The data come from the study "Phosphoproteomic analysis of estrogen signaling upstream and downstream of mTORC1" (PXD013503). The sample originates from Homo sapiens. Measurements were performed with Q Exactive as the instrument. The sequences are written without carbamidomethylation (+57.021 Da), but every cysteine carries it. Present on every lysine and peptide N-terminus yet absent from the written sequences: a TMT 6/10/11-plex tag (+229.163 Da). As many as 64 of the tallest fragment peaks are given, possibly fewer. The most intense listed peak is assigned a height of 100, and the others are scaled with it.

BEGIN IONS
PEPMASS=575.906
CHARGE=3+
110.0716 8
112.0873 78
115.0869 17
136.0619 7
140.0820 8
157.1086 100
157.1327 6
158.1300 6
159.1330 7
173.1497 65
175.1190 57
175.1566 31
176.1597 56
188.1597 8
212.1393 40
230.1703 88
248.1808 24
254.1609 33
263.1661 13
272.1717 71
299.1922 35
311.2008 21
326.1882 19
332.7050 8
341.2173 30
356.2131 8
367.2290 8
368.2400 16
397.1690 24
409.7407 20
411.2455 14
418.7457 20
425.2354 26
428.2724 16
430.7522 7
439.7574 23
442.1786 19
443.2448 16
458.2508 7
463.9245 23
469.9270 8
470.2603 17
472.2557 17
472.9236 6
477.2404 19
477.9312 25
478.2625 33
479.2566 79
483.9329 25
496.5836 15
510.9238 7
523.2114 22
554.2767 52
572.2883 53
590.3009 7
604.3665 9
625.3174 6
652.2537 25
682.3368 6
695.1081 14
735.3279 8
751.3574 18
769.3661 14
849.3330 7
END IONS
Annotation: 175.1190 y1+ | 272.1717 y2+ | 428.2724 y3+ | 341.2173 y5++ | 397.1690 b1+ | 157.1086 y1-H2O+ | 254.1609 y2-H2O+ | 411.2455 y3-NH3+ | 332.7050 y5-NH3++ | 439.7574 y8-H3PO4++ | 356.2131 b2-H3PO4+ | 523.2114 b3-H3PO4+ | 652.2537 b4-H3PO4+ | 112.0873 imm. R-NH3 | 230.1703 cleaved tag
First choice: S[Phospho]GS[Phospho]EAGS[Phospho]PRRPR (prob. 99%)
Modifications: phosphorylation on S1, phosphorylation on S3 and phosphorylation on S7 | Chemical formula: C57[13C]4H108N22[15N]O29P3 | Calculated monoisotopic mass: 1724.7001 Da | Protein match: RNA polymerase-associated protein CTR9 homolog (CTR9, Q6PD62) | Position in protein: 1066-1077 | Taxon: Homo sapiens | Neutral mass: 1724.696 Da | Stretches of unproven order: G2-S7, P8-R9